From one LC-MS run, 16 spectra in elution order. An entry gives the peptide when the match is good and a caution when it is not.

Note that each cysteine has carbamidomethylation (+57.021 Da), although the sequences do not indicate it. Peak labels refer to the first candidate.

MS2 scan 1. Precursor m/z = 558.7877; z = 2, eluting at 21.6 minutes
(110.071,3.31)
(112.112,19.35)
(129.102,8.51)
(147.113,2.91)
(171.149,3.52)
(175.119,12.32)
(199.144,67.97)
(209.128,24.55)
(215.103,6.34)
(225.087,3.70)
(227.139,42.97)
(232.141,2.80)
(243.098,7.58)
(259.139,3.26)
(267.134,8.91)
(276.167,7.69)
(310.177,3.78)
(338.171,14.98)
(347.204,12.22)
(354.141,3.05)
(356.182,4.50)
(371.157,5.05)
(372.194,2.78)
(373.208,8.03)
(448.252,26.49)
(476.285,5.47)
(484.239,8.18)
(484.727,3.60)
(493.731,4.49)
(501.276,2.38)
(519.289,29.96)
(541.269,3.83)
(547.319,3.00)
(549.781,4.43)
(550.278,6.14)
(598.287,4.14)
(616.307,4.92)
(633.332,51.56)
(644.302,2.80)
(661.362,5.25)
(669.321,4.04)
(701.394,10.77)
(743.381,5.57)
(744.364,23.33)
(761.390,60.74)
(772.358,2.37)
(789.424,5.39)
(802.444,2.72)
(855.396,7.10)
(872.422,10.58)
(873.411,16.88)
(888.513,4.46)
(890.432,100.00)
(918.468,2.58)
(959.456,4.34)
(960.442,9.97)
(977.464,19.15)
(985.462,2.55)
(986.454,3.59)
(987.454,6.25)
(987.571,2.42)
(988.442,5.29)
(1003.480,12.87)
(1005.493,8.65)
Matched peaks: 175.119: y_1; 276.167: y_2; 347.204: y_3; 448.252: y_4; 519.289: y_5; 633.332: y_6; 761.390: y_7; 890.432: y_8; 977.464: y_9; 227.139: b_2; 356.182: b_3; 484.239: b_4; 598.287: b_5; 669.321: b_6; 259.139: y_2-NH3; 501.276: y_5-H2O; 616.307: y_6-NH3; 743.381: y_7-H2O; 744.364: y_7-NH3; 372.194: y_7-H2O++; 872.422: y_8-H2O; 873.411: y_8-NH3; 959.456: y_9-H2O; 960.442: y_9-NH3; 209.128: b_2-H2O; 338.171: b_3-H2O; 112.112: a_1; 199.144: a_2; 549.781: precursor-H2O++; 550.278: precursor-NH3++
ID: (+26)-ISEQNATATR (likely, 70%) / another sequence or form (long shot, 30%)
Observed mass: 1115.561 Da

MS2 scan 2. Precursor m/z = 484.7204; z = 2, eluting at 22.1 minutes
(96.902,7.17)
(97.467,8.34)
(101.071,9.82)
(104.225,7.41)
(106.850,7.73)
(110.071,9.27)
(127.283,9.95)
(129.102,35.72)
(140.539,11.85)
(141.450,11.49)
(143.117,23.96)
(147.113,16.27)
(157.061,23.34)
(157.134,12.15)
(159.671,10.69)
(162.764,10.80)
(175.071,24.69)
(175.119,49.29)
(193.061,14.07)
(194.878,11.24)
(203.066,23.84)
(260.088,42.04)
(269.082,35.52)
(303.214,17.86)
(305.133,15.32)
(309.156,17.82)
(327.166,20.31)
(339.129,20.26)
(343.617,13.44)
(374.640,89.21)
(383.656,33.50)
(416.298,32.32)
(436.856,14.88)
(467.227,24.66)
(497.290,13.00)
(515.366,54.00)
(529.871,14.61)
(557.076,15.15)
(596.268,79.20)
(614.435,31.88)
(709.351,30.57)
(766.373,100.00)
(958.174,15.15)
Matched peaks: 175.119: y_1; 467.227: y_3; 596.268: y_4; 709.351: y_5; 766.373: y_6; 203.066: b_2; 260.088: b_3; 175.071: a_2
ID: SDGIEYER (near certain, 99%)
Molecular formula: C40H61N11O17 | Error: +1.6 ppm | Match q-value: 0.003 | Observed mass: 967.426 Da

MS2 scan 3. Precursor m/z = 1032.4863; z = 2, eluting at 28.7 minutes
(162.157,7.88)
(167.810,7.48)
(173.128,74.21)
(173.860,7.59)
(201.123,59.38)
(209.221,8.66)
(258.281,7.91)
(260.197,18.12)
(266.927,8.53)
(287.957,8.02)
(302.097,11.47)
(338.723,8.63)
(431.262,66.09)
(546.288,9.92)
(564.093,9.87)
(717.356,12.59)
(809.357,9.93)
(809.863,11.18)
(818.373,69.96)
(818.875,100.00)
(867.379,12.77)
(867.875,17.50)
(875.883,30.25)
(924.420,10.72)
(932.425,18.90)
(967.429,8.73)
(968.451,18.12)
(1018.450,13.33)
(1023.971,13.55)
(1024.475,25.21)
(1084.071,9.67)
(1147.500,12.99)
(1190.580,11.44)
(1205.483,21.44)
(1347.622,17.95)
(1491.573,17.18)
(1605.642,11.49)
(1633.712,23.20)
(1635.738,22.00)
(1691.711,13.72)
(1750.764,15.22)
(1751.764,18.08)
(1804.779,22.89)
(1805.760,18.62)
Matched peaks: 260.197: y_2; 431.262: y_4; 546.288: y_5; 717.356: y_7; 1635.738: y_15; 818.373: y_15++; 1750.764: y_16; 875.883: y_16++; 932.425: y_17++; 201.123: b_2; 1347.622: b_12; 1633.712: b_15; 1804.779: b_17; 809.863: y_15-NH3++; 867.379: y_16-NH3++; 173.128: a_2; 1023.971: precursor-NH3++; 302.097: N(deam)GE internal; 818.875: y_15++ 13C; 867.875: y_16-NH3++ 13C; 1024.475: precursor-NH3++ 13C; 1751.764: y_16 13C
ID: SILN(deam)GEENRGFEGNDGNLK (very likely, 90%)
Molecular formula: C85H134N26O34 | Error: +1.2 ppm | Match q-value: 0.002 | Observed mass: 2062.958 Da

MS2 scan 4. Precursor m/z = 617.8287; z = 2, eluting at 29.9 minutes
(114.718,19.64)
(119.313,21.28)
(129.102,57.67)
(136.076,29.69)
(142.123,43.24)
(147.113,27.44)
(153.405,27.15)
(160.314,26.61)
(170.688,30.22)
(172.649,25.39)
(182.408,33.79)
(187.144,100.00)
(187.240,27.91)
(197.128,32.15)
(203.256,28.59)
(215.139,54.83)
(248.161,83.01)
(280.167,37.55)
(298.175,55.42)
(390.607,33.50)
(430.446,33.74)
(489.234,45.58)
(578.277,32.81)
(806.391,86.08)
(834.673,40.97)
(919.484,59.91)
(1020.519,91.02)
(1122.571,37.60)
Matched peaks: 147.113: y_1; 248.161: y_2; 578.277: y_5; 806.391: y_7; 919.484: y_8; 1020.519: y_9; 215.139: b_2; 129.102: y_1-H2O; 197.128: b_2-H2O; 298.175: b_3-H2O; 187.144: a_2
ID: LTTLDLSQN(deam)TK (very likely, 95%)
Molecular formula: C52H91N13O21 | Error: -1.9 ppm | Observed mass: 1233.643 Da

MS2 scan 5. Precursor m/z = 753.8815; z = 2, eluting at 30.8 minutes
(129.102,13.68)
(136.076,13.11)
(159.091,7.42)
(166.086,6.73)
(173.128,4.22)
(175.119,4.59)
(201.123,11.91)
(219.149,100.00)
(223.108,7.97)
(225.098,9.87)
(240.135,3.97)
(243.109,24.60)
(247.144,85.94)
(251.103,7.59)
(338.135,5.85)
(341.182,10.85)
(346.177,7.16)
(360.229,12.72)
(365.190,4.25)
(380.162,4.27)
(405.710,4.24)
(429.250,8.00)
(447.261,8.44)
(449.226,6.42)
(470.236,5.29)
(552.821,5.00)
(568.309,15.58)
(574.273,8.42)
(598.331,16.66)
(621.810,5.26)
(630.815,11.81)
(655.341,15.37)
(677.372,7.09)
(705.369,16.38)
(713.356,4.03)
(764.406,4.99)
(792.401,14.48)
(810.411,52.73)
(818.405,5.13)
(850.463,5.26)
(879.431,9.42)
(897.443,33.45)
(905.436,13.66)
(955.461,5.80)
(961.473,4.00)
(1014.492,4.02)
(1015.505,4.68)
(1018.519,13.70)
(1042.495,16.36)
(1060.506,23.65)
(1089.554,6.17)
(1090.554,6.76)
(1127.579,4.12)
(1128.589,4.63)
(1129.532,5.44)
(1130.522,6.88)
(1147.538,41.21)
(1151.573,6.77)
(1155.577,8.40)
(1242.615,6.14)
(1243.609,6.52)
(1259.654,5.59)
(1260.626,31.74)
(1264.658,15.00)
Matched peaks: 1018.519: y_11; 1089.554: y_12; 1259.654: y_14; 129.102: y_1-H2O; 1242.615: y_14-NH3; 621.810: y_14-NH3++; 240.135: b_3-CH4SO; 470.236: b_5-H2O; 1155.577: b_13-H2O; 1090.554: y_12 13C; 1243.609: y_14-NH3 13C
ID: VM(ox)GLASAQLGGTAEGK as its M+1 isotope (toss-up, 50%) / another sequence or form (toss-up, 50%)
Observed mass: 1505.748 Da (M+1 peak)

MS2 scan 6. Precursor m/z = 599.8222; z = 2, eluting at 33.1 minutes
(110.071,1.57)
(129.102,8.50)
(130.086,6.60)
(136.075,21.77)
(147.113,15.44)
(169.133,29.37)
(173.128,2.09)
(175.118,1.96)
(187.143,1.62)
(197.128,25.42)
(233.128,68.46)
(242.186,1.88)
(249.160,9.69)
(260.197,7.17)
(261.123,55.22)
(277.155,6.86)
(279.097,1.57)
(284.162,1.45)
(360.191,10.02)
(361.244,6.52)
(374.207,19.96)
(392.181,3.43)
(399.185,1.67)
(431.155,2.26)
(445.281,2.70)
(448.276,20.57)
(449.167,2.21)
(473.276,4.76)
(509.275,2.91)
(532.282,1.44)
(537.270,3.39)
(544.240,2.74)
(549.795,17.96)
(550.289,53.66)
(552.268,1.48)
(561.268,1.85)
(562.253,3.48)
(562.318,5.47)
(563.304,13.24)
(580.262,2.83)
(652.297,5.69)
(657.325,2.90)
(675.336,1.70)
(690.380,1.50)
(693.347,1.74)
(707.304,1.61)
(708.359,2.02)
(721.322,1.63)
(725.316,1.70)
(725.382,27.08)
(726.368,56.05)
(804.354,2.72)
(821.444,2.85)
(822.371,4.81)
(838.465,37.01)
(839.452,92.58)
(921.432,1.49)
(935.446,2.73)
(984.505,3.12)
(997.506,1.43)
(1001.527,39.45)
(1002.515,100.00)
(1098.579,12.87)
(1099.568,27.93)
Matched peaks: 147.113: y_1; 260.197: y_2; 361.244: y_3; 448.276: y_4; 563.304: y_5; 726.368: y_6; 839.452: y_7; 1002.515: y_8; 1099.568: y_9; 550.289: y_9++; 197.128: b_2; 360.191: b_3; 473.276: b_4; 129.102: y_1-H2O; 130.086: y_1-NH3; 242.186: y_2-H2O; 708.359: y_6-H2O; 821.444: y_7-H2O; 984.505: y_8-H2O; 921.432: b_8-H2O; 169.133: a_2; 445.281: a_4; 233.128: PY-CO internal; 249.160: YL-CO internal; 261.123: PY internal; 277.155: YL internal; 279.097: YN(deam) internal; 374.207: PYL internal; 392.181: LYN(deam) internal; 537.270: PYLY internal; 652.297: PYLYN(deam) internal; 136.075: immonium Y
ID: VPYLYN(deam)STLK (near certain, 99%)
Molecular formula: C57H87N11O17 | Error: +1.4 ppm | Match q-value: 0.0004 | Observed mass: 1197.630 Da

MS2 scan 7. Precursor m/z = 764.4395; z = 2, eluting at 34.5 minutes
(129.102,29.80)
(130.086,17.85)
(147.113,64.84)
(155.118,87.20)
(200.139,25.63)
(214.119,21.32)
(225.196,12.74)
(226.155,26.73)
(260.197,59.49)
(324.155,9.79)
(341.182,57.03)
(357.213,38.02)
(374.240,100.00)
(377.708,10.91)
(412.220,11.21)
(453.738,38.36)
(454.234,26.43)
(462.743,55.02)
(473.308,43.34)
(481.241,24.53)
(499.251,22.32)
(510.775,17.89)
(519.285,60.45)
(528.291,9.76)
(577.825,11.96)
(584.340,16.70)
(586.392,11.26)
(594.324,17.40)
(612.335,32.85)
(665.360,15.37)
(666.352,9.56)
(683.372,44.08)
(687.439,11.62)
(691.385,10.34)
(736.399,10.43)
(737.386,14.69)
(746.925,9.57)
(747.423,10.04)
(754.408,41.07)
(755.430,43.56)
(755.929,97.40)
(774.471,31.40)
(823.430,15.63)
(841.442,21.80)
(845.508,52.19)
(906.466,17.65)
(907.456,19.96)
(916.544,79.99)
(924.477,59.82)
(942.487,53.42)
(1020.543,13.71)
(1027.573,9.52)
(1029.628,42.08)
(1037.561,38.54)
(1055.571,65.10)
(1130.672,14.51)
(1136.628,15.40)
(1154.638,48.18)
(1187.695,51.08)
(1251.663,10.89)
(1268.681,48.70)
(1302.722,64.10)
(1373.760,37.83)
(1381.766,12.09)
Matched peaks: 147.113: y_1; 260.197: y_2; 374.240: y_3; 473.308: y_4; 586.392: y_5; 687.439: y_6; 774.471: y_7; 845.508: y_8; 916.544: y_9; 1029.628: y_10; 1130.672: y_11; 1187.695: y_12; 1302.722: y_13; 1373.760: y_14; 155.118: b_1; 226.155: b_2; 341.182: b_3; 499.251: b_5; 612.335: b_6; 683.372: b_7; 754.408: b_8; 377.708: b_8++; 841.442: b_9; 942.487: b_10; 1055.571: b_11; 528.291: b_11++; 1154.638: b_12; 577.825: b_12++; 1268.681: b_13; 1381.766: b_14; 691.385: b_14++; 129.102: y_1-H2O; 130.086: y_1-NH3; 357.213: y_3-NH3; 324.155: b_3-NH3; 481.241: b_5-H2O; 594.324: b_6-H2O; 665.360: b_7-H2O; 736.399: b_8-H2O; 737.386: b_8-NH3; 823.430: b_9-H2O; 412.220: b_9-H2O++; 924.477: b_10-H2O; 462.743: b_10-H2O++; 1037.561: b_11-H2O; 519.285: b_11-H2O++; 1136.628: b_12-H2O; 1251.663: b_13-NH3; 584.340: a_6; 1027.573: a_11; 755.430: precursor-H2O++; 755.929: precursor-NH3++; 214.119: VN internal
ID: (+26)-KADGTLAASTLVNIK (very likely, 90%)
Error: -1.5 ppm | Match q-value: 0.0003 | Observed mass: 1526.864 Da

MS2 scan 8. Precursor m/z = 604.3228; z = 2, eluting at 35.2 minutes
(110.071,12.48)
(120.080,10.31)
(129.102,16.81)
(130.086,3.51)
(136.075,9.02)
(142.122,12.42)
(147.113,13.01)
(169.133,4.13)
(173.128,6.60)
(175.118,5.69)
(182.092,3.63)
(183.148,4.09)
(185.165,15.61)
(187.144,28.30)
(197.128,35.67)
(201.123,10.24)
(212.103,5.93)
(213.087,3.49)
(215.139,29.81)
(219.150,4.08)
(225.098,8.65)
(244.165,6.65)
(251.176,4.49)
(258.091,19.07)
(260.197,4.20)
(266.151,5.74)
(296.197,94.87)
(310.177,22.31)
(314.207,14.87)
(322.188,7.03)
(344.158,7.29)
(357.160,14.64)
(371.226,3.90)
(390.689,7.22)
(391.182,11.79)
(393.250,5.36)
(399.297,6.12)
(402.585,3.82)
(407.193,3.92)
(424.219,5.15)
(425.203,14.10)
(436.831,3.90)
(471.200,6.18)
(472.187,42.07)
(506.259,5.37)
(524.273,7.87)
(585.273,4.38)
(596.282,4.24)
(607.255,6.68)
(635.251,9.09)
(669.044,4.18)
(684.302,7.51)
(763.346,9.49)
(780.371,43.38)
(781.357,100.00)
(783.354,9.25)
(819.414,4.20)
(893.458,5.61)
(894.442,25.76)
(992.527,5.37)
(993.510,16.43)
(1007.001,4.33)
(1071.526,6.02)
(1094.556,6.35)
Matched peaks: 147.113: y_1; 310.177: y_2; 425.203: y_3; 524.273: y_4; 684.302: y_5; 781.357: y_6; 391.182: y_6++; 894.442: y_7; 993.510: y_8; 1094.556: y_9; 215.139: b_2; 314.207: b_3; 129.102: y_1-H2O; 130.086: y_1-NH3; 407.193: y_3-H2O; 506.259: y_4-H2O; 197.128: b_2-H2O; 296.197: b_3-H2O; 187.144: a_2; 173.128: TV-CO internal; 201.123: TV internal; 258.091: PC internal; 357.160: PCV internal; 472.187: PCVN(deam) internal; 635.251: PCVN(deam)Y internal; 136.075: immonium Y
ID: LTVIPCVN(deam)YK (near certain, 98%)
Molecular formula: C55H90N12O16S | Error: -0.7 ppm | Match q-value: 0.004 | Observed mass: 1206.631 Da

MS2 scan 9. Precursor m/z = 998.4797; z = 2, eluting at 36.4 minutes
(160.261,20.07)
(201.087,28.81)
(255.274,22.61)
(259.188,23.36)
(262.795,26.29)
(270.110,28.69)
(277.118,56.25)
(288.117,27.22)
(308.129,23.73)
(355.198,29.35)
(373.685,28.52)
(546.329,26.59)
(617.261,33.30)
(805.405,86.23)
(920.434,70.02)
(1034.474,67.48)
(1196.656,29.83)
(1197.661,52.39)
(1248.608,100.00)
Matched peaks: 546.329: y_5; 805.405: y_8; 920.434: y_9; 1034.474: y_10; 1248.608: y_12; 201.087: b_2; 617.261: b_6-H2O; 270.110: EGT-H2O internal; 277.118: FE internal; 288.117: EGT internal
ID: EAFEGTLTLNN(deam)GSDANTIK (very likely, 90%)
Molecular formula: C84H134N22O34 | Error: +0.8 ppm | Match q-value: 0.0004 | Observed mass: 1994.945 Da

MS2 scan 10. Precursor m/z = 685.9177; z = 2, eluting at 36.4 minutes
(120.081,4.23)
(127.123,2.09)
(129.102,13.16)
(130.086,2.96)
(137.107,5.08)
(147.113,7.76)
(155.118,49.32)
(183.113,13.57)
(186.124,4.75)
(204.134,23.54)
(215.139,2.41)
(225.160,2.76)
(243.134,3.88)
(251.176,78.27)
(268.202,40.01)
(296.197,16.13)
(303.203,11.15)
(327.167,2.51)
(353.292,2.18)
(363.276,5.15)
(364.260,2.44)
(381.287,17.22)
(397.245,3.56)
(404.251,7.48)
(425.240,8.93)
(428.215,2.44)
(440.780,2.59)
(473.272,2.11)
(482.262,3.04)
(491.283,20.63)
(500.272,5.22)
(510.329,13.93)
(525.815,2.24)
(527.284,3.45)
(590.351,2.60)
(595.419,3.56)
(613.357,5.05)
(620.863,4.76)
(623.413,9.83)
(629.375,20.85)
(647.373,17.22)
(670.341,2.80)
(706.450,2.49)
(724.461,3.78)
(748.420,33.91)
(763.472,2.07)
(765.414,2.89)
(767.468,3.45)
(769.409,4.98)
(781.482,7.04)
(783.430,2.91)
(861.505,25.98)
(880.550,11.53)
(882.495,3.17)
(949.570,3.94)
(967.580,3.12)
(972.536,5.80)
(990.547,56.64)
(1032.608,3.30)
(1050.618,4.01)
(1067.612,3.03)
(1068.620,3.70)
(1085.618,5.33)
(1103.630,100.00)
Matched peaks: 147.113: y_1; 204.134: y_2; 303.203: y_3; 404.251: y_4; 491.283: y_5; 590.351: y_6; 647.373: y_7; 748.420: y_8; 861.505: y_9; 990.547: y_10; 1103.630: y_11; 268.202: b_2; 381.287: b_3; 510.329: b_4; 623.413: b_5; 724.461: b_6; 781.482: b_7; 880.550: b_8; 440.780: b_8++; 967.580: b_9; 129.102: y_1-H2O; 130.086: y_1-NH3; 186.124: y_2-H2O; 473.272: y_5-H2O; 972.536: y_10-H2O; 1085.618: y_11-H2O; 251.176: b_2-NH3; 363.276: b_3-H2O; 364.260: b_3-NH3; 706.450: b_6-H2O; 763.472: b_7-H2O; 949.570: b_9-H2O; 1050.618: b_10-H2O; 525.815: b_10-H2O++; 353.292: a_3; 595.419: a_5; 215.139: IT internal; 243.134: IE internal
ID: (+26)-IKIEITGVSTVGK (likely, 75%) / another sequence or form (long shot, 25%)
Observed mass: 1369.821 Da

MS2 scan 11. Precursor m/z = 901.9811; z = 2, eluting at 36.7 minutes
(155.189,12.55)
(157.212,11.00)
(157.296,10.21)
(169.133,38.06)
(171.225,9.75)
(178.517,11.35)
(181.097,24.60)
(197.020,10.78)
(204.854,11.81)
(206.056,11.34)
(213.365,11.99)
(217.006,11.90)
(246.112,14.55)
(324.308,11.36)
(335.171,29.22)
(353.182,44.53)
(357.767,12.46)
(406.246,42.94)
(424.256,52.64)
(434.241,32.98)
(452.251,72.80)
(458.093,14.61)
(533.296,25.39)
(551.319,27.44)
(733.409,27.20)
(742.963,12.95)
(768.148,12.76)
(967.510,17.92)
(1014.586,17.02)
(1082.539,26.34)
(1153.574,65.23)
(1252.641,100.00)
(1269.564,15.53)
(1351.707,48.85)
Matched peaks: 533.296: y_4; 733.409: y_6; 967.510: y_8; 1082.539: y_9; 1153.574: y_10; 1252.641: y_11; 1351.707: y_12; 353.182: b_4; 452.251: b_5; 551.319: b_6; 181.097: b_2-H2O; 335.171: b_4-H2O; 434.241: b_5-H2O; 424.256: a_5
ID: (ac)-VGGPVVVADAYSLKEEK (likely, 80%) / another sequence or form (long shot, 20%)
Observed mass: 1801.948 Da

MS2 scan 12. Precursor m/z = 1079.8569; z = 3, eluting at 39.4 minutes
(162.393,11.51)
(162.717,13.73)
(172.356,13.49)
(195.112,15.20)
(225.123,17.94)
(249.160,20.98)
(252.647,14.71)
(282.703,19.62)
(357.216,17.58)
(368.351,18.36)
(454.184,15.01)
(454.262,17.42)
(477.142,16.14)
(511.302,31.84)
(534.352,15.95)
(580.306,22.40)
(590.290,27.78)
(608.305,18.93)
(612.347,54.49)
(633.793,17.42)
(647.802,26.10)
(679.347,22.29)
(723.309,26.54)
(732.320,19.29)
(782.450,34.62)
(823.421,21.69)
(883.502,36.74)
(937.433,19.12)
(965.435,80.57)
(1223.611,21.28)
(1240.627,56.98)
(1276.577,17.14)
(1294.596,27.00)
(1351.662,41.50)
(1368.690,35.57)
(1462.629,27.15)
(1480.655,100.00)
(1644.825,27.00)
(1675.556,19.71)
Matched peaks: 511.302: y_4; 612.347: y_5; 782.450: y_7; 883.502: y_8; 1240.627: y_11; 1368.690: y_12; 1644.825: y_14; 608.305: b_5; 679.347: b_6; 965.435: b_9; 590.290: b_11++; 1294.596: b_12; 647.802: b_12++; 1480.655: b_14; 357.216: y_3-NH3; 1223.611: y_11-NH3; 1351.662: y_12-NH3; 225.123: b_2-H2O; 1276.577: b_12-H2O; 1462.629: b_14-H2O; 732.320: b_14-NH3++; 580.306: a_5; 937.433: a_9
ID: (ac)-ISIDHADGNLTDADIYLQDNQTGITHNLK (long shot, 35%) / another sequence or form (likely, 65%)
Observed mass: 3236.549 Da

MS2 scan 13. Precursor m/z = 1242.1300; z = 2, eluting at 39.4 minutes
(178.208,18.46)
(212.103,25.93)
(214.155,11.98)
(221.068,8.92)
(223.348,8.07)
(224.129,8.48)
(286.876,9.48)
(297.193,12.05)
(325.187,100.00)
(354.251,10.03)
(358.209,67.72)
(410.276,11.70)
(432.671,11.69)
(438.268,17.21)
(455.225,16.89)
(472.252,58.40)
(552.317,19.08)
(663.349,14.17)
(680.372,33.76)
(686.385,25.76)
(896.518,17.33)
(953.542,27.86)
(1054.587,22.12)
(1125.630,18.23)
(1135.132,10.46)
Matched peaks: 358.209: y_3; 472.252: y_4; 686.385: y_6; 896.518: y_8; 953.542: y_9; 1054.587: y_10; 1125.630: y_11; 325.187: b_3; 438.268: b_4; 552.317: b_5; 680.372: b_6; 455.225: y_4-NH3; 663.349: b_6-NH3; 297.193: a_3; 410.276: a_4; 212.103: NP internal
ID: (+26)-IGQLNQYTGDNQATGPITINPNK (very likely, 90%)
Error: +0.1 ppm | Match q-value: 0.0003 | Observed mass: 2482.245 Da

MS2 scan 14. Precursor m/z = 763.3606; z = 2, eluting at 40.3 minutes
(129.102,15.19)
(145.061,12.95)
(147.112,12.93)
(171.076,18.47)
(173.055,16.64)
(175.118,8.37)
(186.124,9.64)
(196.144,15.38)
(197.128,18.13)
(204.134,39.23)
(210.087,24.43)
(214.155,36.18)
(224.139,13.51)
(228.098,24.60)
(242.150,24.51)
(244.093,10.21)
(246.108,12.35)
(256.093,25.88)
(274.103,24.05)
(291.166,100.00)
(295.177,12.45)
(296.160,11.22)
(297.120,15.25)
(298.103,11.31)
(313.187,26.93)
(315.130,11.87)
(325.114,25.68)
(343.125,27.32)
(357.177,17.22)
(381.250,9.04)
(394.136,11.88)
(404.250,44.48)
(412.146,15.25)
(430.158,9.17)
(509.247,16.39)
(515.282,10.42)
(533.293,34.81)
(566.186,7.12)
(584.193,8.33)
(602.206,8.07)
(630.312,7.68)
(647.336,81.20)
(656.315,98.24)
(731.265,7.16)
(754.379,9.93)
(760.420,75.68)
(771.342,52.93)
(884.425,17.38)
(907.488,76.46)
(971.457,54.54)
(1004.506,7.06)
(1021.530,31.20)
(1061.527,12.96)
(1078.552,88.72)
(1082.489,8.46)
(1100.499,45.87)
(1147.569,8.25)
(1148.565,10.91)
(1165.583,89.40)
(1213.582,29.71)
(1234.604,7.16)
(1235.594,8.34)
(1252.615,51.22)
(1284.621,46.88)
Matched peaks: 147.112: y_1; 204.134: y_2; 291.166: y_3; 404.250: y_4; 533.293: y_5; 647.336: y_6; 760.420: y_7; 907.488: y_8; 1021.530: y_9; 1078.552: y_10; 1165.583: y_11; 1252.615: y_12; 173.055: b_2; 274.103: b_3; 129.102: y_1-H2O; 186.124: y_2-H2O; 515.282: y_5-H2O; 630.312: y_6-NH3; 1004.506: y_9-NH3; 1061.527: y_10-NH3; 1147.569: y_11-H2O; 1148.565: y_11-NH3; 1234.604: y_12-H2O; 1235.594: y_12-NH3; 256.093: b_3-H2O; 343.125: b_4-H2O; 430.158: b_5-H2O; 602.206: b_7-NH3; 145.061: a_2; 246.108: a_3; 244.093: NE internal; 357.177: LNE internal
ID: N(deam)GTSSGNFLNELSGK (very likely, 95%)
Molecular formula: C63H100N18O26 | Error: +0.7 ppm | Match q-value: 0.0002 | Observed mass: 1524.707 Da

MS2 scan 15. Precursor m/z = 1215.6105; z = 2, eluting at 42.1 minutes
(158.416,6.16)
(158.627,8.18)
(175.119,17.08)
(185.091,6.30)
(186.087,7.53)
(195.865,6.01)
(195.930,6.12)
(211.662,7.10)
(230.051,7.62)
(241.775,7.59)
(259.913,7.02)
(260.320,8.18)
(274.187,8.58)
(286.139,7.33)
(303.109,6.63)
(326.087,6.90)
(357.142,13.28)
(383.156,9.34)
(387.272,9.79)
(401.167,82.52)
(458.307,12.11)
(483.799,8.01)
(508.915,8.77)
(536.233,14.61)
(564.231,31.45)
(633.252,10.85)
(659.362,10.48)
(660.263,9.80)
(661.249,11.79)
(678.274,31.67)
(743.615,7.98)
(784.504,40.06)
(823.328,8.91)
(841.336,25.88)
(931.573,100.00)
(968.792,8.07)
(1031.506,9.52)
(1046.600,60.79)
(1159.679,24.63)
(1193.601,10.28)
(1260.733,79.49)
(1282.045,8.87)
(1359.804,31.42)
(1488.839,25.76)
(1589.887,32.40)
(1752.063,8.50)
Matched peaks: 175.119: y_1; 274.187: y_2; 387.272: y_3; 458.307: y_4; 784.504: y_7; 931.573: y_8; 1046.600: y_9; 1159.679: y_10; 1260.733: y_11; 1359.804: y_12; 1488.839: y_13; 1589.887: y_14; 185.091: b_2; 286.139: b_3; 401.167: b_4; 564.231: b_5; 678.274: b_6; 841.336: b_7; 383.156: b_4-H2O; 660.263: b_6-H2O; 661.249: b_6-NH3; 823.328: b_7-H2O; 536.233: a_5
ID: (+26)-TGTDYNYTEVTIDFPTKALVR (very likely, 90%)
Error: -2.1 ppm | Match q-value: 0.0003 | Observed mass: 2429.206 Da

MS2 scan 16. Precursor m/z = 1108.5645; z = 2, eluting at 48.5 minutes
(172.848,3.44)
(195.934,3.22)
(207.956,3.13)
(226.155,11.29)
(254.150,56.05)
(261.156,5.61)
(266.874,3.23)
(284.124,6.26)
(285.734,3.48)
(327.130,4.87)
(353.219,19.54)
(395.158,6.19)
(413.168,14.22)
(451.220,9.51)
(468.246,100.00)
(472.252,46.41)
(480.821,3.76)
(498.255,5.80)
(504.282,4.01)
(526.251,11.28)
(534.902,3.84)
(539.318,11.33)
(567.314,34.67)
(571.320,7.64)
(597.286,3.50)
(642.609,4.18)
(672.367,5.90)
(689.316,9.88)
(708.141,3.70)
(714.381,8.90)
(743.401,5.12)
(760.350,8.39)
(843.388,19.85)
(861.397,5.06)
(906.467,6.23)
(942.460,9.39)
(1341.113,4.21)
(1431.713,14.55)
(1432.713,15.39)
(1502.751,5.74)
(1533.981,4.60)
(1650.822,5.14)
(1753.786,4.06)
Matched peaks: 261.156: y_2; 472.252: y_4; 571.320: y_5; 672.367: y_6; 743.401: y_7; 906.467: y_8; 1431.713: y_13; 1502.751: y_14; 254.150: b_2; 353.219: b_3; 468.246: b_4; 567.314: b_5; 714.381: b_6; 451.220: b_4-NH3; 226.155: a_2; 539.318: a_5; 284.124: PGE internal; 413.168: PGEE internal; 526.251: PGEEI internal; 689.316: PGEEIY internal; 1432.713: y_13 13C
ID: (+26)-INVDVFAPGEEIYATVPNNK (very likely, 90%)
Error: -0.7 ppm | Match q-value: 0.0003 | Observed mass: 2215.114 Da

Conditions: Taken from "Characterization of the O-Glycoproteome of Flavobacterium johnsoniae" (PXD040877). Sampled organism(s): Flavobacterium johnsoniae UW101. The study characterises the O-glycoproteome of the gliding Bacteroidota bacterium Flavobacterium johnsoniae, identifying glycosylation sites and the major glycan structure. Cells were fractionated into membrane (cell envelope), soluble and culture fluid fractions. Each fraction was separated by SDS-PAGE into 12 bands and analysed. Sample conditions: strain: UW101; extract: SDS-PAGE gel bands, trypsin digest. Digestion enzyme: trypsin. Source instrument: Orbitrap Fusion Lumos.